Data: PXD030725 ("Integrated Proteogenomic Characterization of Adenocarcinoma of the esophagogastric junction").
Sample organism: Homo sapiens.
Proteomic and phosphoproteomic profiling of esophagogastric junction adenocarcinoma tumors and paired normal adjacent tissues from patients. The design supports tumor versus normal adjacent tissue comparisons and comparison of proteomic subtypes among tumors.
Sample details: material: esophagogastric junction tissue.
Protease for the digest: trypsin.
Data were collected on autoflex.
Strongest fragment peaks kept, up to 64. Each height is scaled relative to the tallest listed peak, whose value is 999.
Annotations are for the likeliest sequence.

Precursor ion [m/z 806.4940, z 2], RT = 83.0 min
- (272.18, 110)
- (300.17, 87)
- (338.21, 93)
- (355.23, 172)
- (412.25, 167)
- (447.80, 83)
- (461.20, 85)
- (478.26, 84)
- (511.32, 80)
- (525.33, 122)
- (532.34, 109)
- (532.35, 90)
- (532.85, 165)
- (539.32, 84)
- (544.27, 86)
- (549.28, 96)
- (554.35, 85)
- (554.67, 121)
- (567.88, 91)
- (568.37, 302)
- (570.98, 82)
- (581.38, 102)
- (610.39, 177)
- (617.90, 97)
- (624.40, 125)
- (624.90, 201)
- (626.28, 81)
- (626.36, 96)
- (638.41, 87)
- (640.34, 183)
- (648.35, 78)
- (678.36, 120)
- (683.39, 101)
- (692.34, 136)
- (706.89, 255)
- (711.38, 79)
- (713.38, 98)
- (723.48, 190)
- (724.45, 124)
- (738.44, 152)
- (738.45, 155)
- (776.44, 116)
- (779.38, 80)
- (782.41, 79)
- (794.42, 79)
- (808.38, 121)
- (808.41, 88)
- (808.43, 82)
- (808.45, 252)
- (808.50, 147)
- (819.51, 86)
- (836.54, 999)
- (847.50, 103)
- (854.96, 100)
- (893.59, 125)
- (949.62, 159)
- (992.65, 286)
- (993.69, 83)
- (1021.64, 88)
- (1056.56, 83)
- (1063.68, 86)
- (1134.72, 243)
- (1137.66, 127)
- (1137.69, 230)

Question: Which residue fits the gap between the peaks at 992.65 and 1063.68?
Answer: That is a gap of 71.03, so it matches alanine (A) (residue mass 71.04).

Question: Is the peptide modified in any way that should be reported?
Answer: No, nothing to report.

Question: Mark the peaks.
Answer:
992.65: b10
1134.72: b12
723.48: b7
610.39: b6
624.40: b13++
893.59: b9
776.44: y9
532.35: b11++
1063.68: b11
478.26: y5

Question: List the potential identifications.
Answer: LVKPTAIIGVAAIAGAF - almost certain, 99%

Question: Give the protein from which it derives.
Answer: NADP-dependent malic enzyme, mitochondrial (ME3, Q16798), residues 405 to 421.

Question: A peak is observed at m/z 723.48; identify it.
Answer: m/z 723.48 is due to b7, that is, the first 7 residues (LVKPTAI), charge 1+.

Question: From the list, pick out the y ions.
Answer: y5 and y9.